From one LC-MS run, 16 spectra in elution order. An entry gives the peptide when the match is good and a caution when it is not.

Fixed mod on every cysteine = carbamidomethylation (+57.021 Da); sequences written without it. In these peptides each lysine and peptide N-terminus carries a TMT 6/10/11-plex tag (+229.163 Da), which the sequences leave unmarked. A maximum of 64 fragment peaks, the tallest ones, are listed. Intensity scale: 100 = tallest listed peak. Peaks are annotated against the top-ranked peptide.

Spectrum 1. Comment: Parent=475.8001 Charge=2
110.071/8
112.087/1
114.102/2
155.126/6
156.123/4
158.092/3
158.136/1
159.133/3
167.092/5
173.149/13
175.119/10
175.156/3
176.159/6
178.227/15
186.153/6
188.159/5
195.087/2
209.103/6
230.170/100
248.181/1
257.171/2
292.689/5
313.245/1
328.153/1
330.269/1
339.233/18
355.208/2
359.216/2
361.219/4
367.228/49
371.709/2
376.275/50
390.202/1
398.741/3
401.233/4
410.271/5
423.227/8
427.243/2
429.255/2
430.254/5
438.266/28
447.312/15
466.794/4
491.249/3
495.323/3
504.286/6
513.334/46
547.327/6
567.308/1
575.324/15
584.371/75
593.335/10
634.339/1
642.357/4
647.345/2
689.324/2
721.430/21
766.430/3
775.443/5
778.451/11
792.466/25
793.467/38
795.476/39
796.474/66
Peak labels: -
Peptide call: unassigned

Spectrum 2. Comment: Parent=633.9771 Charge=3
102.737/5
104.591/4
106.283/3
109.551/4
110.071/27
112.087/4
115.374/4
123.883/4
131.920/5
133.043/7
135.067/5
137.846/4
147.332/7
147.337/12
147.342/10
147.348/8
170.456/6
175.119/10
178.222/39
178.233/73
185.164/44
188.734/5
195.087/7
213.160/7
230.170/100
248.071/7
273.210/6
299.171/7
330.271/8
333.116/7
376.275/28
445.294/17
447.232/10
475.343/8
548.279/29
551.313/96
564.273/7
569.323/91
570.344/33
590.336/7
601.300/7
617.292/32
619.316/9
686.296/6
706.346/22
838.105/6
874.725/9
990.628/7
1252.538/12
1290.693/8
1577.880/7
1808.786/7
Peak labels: -
Peptide call: not identified

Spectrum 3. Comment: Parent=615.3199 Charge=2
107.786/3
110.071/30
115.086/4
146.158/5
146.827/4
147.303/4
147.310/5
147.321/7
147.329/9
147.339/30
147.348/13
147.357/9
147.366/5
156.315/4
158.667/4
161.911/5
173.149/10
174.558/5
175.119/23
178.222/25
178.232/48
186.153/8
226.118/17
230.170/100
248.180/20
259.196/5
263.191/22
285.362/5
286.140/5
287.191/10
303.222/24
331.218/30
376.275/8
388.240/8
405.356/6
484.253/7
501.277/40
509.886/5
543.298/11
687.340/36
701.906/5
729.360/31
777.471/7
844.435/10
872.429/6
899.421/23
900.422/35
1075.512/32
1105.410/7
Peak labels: 175.119 is y1, 501.277 is y4, 687.340 is y6, 899.421 is y8, 331.218 is b1, 543.298 is b3, 729.360 is b5, 484.253 is y4-NH3, 303.222 is a1, 230.170 is tag ion
Peptide call: TPDGEPQTR (low)

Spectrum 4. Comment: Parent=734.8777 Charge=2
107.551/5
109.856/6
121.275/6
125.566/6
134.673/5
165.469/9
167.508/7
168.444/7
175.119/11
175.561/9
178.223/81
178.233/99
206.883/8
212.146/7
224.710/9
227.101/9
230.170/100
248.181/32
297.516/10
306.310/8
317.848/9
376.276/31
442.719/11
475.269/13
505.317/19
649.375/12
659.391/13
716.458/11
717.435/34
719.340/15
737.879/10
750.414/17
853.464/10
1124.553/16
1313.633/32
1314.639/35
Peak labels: 376.276 is y1, 505.317 is y2, 649.375 is y4, 750.414 is y5, 1124.553 is y9, 719.340 is b5, 475.269 is a3, 230.170 is tag ion
Peptide call: DSASETGSEK (moderate)

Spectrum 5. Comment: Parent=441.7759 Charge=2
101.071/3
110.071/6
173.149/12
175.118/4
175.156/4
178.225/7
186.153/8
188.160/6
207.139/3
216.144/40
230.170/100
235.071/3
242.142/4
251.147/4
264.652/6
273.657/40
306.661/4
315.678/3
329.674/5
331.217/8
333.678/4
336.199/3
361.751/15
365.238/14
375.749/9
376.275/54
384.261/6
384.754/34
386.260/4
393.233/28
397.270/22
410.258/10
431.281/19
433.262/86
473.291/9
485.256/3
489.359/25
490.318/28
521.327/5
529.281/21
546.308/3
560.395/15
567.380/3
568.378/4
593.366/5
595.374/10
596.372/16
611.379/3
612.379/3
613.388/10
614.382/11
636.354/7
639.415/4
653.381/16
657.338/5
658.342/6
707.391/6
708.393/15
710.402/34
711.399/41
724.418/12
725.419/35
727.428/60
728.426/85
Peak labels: -
Peptide call: unassigned

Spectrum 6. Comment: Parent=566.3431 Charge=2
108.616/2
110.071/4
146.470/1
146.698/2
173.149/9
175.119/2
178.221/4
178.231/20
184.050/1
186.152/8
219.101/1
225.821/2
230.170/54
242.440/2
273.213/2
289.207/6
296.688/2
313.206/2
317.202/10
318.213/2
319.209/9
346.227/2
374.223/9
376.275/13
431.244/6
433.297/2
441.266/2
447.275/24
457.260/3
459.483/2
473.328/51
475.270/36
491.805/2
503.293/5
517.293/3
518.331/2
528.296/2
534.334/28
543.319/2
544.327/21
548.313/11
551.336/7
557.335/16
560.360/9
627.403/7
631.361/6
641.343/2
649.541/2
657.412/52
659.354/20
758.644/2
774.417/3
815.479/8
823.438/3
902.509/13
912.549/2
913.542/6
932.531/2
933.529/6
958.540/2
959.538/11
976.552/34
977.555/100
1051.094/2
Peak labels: 376.275 is y1, 473.328 is y2, 560.360 is y3, 657.412 is y4, 815.479 is y6, 317.202 is b1, 374.223 is b2, 475.270 is b3, 659.354 is b5, 457.260 is b3-H2O, 641.343 is b5-H2O, 289.207 is a1, 346.227 is a2, 447.275 is a3, 631.361 is a5, 557.335 is prec-H2O++, 230.170 is tag ion
Peptide call: SGTPSPK (high)
Chemical formula: C44[13C]8H88N10[15N]2O15 | Backbone bonds with an ion: 6 of 6

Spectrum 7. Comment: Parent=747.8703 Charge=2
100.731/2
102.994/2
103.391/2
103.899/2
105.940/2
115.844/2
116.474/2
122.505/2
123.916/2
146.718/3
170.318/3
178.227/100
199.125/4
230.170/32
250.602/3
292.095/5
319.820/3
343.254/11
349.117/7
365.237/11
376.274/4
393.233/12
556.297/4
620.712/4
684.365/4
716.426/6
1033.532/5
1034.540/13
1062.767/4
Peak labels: -
Peptide call: unidentified

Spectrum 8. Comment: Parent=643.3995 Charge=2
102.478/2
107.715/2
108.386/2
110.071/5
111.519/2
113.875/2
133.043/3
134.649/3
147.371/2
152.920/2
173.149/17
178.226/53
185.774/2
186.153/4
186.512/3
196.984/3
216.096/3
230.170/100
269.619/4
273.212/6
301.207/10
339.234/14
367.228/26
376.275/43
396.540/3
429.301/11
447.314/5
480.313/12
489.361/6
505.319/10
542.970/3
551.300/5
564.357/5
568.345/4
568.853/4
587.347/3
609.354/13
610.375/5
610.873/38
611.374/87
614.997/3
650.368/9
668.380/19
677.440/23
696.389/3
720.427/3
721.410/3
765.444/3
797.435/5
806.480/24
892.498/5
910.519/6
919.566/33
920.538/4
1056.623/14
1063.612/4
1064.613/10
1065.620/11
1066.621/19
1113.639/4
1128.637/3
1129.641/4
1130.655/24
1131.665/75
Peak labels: 376.275 is y1, 489.361 is y2, 677.440 is y4, 806.480 is y5, 919.566 is y6, 367.228 is b1, 480.313 is b2, 609.354 is b3, 696.389 is b4, 797.435 is b5, 910.519 is b6, 339.234 is a1, 110.071 is imm(H), 230.170 is tag ion
Peptide call: HLESTLK (high)
Chemical formula: C52[13C]8H102N12[15N]2O16 | Backbone bonds with an ion: 6 of 6
Probable co-eluting peptide: ASYVASTK, 2+, precursor 642.88. Ions: 551.300 is b3, 564.357 is y3, 650.368 is b4, 721.410 is b5

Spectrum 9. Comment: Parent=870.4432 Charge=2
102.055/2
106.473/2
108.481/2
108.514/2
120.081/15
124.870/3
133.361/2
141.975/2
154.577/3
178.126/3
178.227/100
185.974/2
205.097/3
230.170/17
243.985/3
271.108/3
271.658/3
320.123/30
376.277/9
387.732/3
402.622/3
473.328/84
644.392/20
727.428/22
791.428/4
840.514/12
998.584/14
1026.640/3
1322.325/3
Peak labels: -
Peptide call: unidentified

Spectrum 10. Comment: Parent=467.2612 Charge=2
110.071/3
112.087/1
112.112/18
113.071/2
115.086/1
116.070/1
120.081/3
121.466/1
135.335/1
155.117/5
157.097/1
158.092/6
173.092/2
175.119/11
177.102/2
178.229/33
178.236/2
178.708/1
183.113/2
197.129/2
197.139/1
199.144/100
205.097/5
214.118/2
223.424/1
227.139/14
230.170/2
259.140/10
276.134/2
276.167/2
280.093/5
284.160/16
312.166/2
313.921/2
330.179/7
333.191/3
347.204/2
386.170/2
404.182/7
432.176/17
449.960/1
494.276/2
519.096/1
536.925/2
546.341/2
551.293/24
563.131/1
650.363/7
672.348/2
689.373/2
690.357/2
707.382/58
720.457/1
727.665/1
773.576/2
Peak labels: -
Peptide call: unknown

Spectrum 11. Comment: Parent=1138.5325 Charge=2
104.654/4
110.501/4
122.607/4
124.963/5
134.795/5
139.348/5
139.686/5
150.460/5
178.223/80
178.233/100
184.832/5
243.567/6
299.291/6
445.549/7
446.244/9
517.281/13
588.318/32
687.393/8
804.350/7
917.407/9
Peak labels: 917.407 is y7, 446.244 is b2, 517.281 is b3, 588.318 is b4, 687.393 is b5
Peptide call: SEAAVPPEAYDEPWSQDR (high)
Chemical formula: C97[13C]4H147N24[15N]O35 | Backbone bonds with an ion: 5 of 17

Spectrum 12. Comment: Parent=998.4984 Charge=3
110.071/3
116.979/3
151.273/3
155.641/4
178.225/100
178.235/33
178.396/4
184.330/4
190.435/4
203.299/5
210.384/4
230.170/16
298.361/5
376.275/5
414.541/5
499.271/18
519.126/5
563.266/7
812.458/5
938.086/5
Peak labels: -
Peptide call: none found

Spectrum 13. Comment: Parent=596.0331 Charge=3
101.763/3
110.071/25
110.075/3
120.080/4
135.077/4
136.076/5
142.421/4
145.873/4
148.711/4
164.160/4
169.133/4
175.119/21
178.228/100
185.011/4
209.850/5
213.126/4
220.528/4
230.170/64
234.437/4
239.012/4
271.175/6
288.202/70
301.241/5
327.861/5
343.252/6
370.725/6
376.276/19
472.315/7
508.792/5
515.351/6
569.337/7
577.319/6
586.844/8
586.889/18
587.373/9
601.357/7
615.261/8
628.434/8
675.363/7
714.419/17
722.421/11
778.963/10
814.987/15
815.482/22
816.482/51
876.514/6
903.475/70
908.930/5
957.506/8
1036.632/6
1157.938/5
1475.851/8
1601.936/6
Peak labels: -
Peptide call: no reliable match

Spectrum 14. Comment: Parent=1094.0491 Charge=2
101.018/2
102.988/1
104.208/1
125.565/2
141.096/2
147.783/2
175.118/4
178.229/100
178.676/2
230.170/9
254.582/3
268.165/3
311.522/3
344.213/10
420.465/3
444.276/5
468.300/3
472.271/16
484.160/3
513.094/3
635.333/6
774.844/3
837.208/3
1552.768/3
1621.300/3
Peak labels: 175.118 is y1, 1552.768 is y13, 344.213 is b1, 472.271 is b2, 635.333 is b3, 444.276 is a2, 268.165 is internal PGL, 230.170 is tag ion
Peptide call: NQYPGLYAQLQEFACR (moderate)

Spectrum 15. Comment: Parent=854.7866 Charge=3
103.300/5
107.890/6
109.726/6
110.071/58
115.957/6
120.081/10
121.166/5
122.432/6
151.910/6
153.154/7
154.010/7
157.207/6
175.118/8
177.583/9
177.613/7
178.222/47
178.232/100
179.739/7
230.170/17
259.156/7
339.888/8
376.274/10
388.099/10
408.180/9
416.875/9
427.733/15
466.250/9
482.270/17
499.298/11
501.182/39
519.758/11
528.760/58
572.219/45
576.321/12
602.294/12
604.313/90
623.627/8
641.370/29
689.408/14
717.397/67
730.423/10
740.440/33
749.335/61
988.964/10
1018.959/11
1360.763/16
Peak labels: -
Peptide call: not identified

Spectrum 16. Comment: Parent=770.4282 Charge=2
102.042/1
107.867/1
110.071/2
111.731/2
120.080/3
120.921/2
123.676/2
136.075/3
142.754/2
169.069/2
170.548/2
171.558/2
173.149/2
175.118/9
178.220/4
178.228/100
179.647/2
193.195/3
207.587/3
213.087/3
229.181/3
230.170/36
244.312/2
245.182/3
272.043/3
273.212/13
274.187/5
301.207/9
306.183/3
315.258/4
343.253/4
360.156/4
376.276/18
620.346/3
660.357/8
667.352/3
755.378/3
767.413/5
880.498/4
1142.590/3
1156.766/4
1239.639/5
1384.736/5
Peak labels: -
Peptide call: no confident match

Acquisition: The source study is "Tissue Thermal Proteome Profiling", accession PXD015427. In terms of species, the sample is from Rattus norvegicus. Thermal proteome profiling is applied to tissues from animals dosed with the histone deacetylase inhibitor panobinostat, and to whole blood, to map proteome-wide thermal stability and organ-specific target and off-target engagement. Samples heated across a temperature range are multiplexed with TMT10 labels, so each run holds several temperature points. Heated tissue or blood lysates processed with modified SP3, trypsin digestion, TMT10 labelling; shotgun LC-MS/MS on Q Exactive and Orbitrap Fusion Lumos. enzyme=trypsin. Note that fragmentation was by HCD.